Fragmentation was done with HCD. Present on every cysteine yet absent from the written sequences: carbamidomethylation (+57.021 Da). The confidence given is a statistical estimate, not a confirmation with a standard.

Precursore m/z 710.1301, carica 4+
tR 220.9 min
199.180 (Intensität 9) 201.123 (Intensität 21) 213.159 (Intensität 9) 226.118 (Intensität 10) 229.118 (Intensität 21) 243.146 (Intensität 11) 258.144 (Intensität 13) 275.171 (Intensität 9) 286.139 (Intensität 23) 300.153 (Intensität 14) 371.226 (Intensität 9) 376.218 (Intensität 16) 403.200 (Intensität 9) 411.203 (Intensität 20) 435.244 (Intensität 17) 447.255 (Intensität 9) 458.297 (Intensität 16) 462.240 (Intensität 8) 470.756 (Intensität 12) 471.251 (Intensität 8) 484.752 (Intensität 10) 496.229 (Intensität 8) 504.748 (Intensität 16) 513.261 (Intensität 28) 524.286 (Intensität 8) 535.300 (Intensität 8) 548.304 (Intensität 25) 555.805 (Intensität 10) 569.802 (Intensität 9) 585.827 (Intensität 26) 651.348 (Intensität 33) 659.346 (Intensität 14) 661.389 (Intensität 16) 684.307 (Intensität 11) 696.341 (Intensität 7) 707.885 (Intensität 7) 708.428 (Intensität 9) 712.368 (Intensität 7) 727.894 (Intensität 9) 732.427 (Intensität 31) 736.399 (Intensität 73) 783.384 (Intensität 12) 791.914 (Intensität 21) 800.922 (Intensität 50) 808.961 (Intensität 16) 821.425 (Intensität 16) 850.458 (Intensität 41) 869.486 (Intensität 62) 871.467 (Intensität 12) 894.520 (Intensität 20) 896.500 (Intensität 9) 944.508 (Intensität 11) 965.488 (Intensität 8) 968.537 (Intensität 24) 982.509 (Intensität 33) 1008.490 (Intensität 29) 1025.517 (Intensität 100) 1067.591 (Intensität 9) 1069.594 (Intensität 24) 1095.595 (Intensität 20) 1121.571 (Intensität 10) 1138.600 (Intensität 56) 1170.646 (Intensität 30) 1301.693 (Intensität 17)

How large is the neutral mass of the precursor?
Neutral mass: 2836.491 Da; formula: (m/z − 1.00728) × 4.

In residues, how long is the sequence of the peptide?
It has 26 residues.

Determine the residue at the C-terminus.
That is lysine (K).

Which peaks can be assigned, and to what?
* 275.171 = y2 +QK
* 376.218 = y3 +T
* 447.255 = y4 +A
* 548.304 = y5 +T
* 661.389 = y6 +I
* 732.427 = y7 +A
* 869.486 = y8 +H
* 435.244 = y8^2+
* 1069.594 = y10 +TV
* 535.300 = y10^2+
* 1170.646 = y11 +T
* 585.827 = y11^2+
* 1301.693 = y12 +M
* 651.348 = y12^2+
* 707.885 = y13^2+ +L
* 736.399 = y14^2+ +G
* 800.922 = y15^2+ +E
* 850.458 = y16^2+ +V
* 243.146 = b2 +(carb)-AK
* 821.425 = b7
* 484.752 = b8^2+ +F
* 1025.517 = b9 +G
* 513.261 = b9^2+
* 1138.600 = b10 +I
* 569.802 = b10^2+
* 712.368 = b13^2+ +VEG
* 258.144 = y2-17
* 727.894 = y14-17^2+
* 791.914 = y15-18^2+
* 226.118 = b2-17
* 1008.490 = b9-17
* 504.748 = b9-17^2+
* 1121.571 = b10-17
* 201.123 = int(TV)
* 213.159 = int(VI)
* 229.118 = int(VE)
* 286.139 = int(VEG)
* 300.153 = int(EGL)
* 403.200 = int(GLMT)

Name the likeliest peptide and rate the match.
{"(carb)-AKVIHDNFGIVEGLMTTVHAITATQK": "99%"}

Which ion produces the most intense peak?
At m/z 1025.517: b9, corresponding to the first 9 residues (AKVIHDNFG), charge 1+.

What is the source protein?
Glyceraldehyde-3-phosphate dehydrogenase (GAPDH, P04406), residues 161 to 186.